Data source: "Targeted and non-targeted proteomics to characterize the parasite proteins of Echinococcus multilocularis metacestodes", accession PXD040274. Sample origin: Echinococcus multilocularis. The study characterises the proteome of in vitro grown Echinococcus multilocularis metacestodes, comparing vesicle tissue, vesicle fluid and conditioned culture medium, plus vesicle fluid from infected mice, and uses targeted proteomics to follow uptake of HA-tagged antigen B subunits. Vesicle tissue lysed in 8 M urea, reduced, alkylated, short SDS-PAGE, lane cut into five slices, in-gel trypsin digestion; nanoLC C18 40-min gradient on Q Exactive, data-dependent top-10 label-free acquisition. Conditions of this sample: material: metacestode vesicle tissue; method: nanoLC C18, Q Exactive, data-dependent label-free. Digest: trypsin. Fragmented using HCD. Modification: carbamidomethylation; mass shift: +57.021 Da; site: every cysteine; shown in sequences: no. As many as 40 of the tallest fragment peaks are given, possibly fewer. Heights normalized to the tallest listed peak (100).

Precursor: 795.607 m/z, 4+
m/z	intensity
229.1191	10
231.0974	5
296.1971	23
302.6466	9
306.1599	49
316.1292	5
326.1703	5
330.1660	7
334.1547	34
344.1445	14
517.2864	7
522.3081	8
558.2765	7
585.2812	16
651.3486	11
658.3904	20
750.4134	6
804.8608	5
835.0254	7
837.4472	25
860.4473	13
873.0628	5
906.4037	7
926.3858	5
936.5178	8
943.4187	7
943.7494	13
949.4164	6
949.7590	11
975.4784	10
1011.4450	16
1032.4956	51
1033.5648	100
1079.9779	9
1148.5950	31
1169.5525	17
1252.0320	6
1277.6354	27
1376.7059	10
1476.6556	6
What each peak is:
m/z 658.3904: y5
m/z 860.4473: y7
m/z 975.4784: y8
m/z 1032.4956: y9
m/z 1169.5525: y10
m/z 585.2812: y10(2+)
m/z 1476.6556: y13
m/z 926.3858: y16(2+)
m/z 1011.4450: y18(2+)
m/z 1079.9779: y19(2+)
m/z 1252.0320: y22(2+)
m/z 835.0254: y22(3+)
m/z 906.4037: y24(3+)
m/z 949.4164: y25(3+)
m/z 334.1547: b2
m/z 306.1599: a2
m/z 229.1191: int. ID
m/z 231.0974: int. ET
m/z 316.1292: int. WE
m/z 949.7590: y25(3+) isotope
Possible peptides:
1. FWETISQEHGIDEMGSYHGDSDLQLER 0.90
Chemical formula: C137H199N37O49S; Calculated mass: 3178.3938 Da; Matched intensity: 48%; Precursor neutral mass: 3178.399 Da
Likely interfering peptide: LTVEDPVSVEYIAR/2 at m/z 795.92, with b5 558.2765, y5 651.3486, y6 750.4134, y7 837.4472, y8 936.5178, y9 1033.5648, y10 1148.5950, y11 1277.6354, y12 1376.7059